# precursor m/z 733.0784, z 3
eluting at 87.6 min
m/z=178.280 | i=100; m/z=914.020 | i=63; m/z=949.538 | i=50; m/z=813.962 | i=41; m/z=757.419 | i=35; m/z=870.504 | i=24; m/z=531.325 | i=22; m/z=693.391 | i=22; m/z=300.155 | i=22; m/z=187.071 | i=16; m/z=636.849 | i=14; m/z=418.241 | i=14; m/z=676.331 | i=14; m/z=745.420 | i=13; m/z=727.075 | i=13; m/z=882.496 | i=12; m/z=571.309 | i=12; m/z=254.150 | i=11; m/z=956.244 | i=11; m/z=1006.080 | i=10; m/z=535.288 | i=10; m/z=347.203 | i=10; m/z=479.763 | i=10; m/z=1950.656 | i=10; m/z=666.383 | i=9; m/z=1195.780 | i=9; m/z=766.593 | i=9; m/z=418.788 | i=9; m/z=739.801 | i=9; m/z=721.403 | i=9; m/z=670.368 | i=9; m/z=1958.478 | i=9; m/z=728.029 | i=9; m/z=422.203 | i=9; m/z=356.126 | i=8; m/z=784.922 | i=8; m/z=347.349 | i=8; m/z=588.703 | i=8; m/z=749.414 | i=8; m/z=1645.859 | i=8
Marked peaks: 187.07 = b2 | 300.16 = b3 | 347.20 = y3 | 418.24 = y4 | 531.33 = y5 | 571.31 = b6 | 636.85 = y11²⁺ | 666.38 = b7-H2O | 670.37 = b12²⁺ | 693.39 = y12²⁺ | 727.08 = precursor-H2O³⁺ | 745.42 = y7 | 757.42 = y13²⁺ | 813.96 = y14²⁺ | 870.50 = y15²⁺ | 914.02 = y16²⁺ | 949.54 = y17²⁺ | 1006.08 = y18²⁺
Top candidate: EGLASLLQLREELDVIATAR
Reliability: secure
Next best: none found
Formula: C95H165N27O32
Intensity explained: 57%
Bond coverage: 13 of 19
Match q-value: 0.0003

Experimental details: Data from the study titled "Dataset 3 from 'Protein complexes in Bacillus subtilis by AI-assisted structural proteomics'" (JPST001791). This sample is of Bacillus subtilis subsp. subtilis str. 168 origin. Sample details: strain: 168; material: cells, soluble proteome; treatment: in-cell crosslinking with DSSO; extract: crosslinked peptides enriched by cation exchange and size exclusion chromatography. The digest was prepared with trypsin. Spectra from Orbitrap Fusion Lumos.